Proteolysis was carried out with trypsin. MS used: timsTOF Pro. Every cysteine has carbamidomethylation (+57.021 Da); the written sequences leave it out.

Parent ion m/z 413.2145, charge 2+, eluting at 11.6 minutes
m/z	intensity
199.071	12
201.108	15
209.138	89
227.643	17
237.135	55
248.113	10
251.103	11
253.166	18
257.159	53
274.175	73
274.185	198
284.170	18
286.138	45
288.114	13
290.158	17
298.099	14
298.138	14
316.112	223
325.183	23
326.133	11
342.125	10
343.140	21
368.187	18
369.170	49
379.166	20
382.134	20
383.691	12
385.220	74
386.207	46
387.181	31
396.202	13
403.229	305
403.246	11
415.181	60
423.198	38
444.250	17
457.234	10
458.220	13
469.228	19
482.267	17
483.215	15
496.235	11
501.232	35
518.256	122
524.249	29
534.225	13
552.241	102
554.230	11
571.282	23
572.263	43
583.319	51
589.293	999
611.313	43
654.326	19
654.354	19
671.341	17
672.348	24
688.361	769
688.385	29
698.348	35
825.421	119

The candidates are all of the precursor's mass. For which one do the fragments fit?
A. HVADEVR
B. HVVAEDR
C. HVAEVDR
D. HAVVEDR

It's A: HVADEVR. The b and y ion matches total 8 for A, 3 for B, 4 for C and 2 for D.

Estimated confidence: confident, 99%
Peak labels: y2 = 274.185, y3 = 403.229, y4 = 518.256, y5 = 589.293, y6 = 688.361, b2 = 237.135, b4 = 423.198, b5 = 552.241, y2-NH3 = 257.159, y3-H2O = 385.220, y3-NH3 = 386.207, y4-NH3 = 501.232, y5-H2O = 571.282, y5-NH3 = 572.263, b3-H2O = 290.158, b5-H2O = 534.225, a2 = 209.138, a5 = 524.249, p = 825.421, VAD internal = 286.138, ADE internal = 316.112, VADE internal = 415.181